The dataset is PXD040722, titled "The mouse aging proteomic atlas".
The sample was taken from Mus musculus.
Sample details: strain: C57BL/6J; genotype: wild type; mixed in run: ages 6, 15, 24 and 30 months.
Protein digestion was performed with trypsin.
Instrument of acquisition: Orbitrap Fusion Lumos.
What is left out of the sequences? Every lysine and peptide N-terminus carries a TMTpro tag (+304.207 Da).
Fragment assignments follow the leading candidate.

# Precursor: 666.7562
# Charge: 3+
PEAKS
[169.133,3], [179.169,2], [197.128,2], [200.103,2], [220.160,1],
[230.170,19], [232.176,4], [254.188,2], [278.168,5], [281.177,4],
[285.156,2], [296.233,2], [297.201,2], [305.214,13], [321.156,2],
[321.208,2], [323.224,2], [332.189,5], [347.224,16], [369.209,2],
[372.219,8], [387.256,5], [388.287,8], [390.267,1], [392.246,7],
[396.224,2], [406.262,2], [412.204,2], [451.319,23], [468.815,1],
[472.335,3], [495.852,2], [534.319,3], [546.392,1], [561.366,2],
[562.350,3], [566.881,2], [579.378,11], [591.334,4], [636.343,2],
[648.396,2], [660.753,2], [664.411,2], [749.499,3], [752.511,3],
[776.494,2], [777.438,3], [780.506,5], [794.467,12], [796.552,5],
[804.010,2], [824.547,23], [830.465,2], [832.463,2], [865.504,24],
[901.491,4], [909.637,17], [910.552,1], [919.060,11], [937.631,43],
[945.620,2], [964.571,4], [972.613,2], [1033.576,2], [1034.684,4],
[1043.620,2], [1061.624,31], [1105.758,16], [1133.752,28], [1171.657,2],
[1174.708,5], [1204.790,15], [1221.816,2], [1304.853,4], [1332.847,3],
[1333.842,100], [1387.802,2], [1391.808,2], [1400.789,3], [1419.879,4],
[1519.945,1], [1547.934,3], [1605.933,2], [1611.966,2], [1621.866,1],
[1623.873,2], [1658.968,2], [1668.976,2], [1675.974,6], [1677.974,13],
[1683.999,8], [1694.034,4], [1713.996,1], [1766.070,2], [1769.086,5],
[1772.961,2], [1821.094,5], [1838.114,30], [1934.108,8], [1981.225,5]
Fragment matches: 451.319 -> y1 +K | 579.378 -> y2 +Q | 794.467 -> y4 +QS | 865.504 -> y5 +A | 964.571 -> y6 +V | 1061.624 -> y7 +P | 1174.708 -> y8 +L | 804.010 -> y9++ +K | 392.246 -> b1 +S | 824.547 -> b2 +K | 937.631 -> b3 +L | 1034.684 -> b4 +P | 1133.752 -> b5 +V | 1204.790 -> b6 +A | 1332.847 -> b7 +Q | 1419.879 -> b8 +S | 1547.934 -> b9 +Q | 561.366 -> y2-H2O | 562.350 -> y2-NH3 | 648.396 -> y3-H2O | 777.438 -> y4-NH3 | 1043.620 -> y7-H2O | 796.552 -> a2 | 909.637 -> a3 | 1105.758 -> a5 | 1304.853 -> a7 | 1519.945 -> a9 | 660.753 -> p-H2O+++ | 169.133 -> internal-PV-CO | 197.128 -> internal-PV | 200.103 -> internal-AQ | 396.224 -> internal-PVAQ | 546.392 -> internal-KL | 305.214 -> intact tag
Candidate sequences:
#1 SKLPVAQSQK [secure]
PTMs: only the fixed ones | Calculated monoisotopic mass: 1997.2455 Da | Share of listed intensity explained: 47% | Bonds covered: 9 of 9 | Neutral mass: 1997.247 Da